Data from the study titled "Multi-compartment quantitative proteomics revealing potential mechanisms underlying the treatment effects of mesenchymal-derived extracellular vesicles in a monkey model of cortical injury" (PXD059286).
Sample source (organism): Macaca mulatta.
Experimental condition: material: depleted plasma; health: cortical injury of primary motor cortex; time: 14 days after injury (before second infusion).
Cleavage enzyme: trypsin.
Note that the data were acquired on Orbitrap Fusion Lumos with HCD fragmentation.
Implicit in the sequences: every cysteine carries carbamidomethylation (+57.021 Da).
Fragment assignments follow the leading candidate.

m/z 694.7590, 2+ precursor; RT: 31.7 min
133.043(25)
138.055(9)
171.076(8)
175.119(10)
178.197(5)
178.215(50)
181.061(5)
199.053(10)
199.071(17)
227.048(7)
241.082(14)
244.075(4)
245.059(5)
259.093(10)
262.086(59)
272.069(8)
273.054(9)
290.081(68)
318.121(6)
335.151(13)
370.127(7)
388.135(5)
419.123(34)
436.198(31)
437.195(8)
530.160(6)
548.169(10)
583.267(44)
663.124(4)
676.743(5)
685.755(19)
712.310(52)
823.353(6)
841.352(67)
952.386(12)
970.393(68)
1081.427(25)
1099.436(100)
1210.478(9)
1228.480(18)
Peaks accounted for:
175.119 y1 +R
335.151 y2 +C
436.198 y3 +T
583.267 y4 +F
712.310 y5 +E
841.352 y6 +E
970.393 y7 +E
1099.436 y8 +E
1228.480 y9 +E
290.081 b2 +CE
419.123 b3 +E
548.169 b4 +E
318.121 y2-NH3
952.386 y7-H2O
1081.427 y8-H2O
1210.478 y9-H2O
272.069 b2-H2O
530.160 b4-H2O
133.043 a1
262.086 a2
685.755 parent-H2O²⁺
241.082 int. EE-H2O
259.093 int. EE
370.127 int. EEE-H2O
388.135 int. EEE
Best hit: CEEEEEFTCR - high
Modified residues: only the fixed ones | Molecular formula: C54H81N15O24S2 | Precursor error: +1.0 ppm | Bond coverage: 9 of 9 | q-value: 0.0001 | From protein: Plasminogen (PLG, P12545) | Protein positions: 53-62 | Taxon: Macaca mulatta | Order not shown by the fragments: none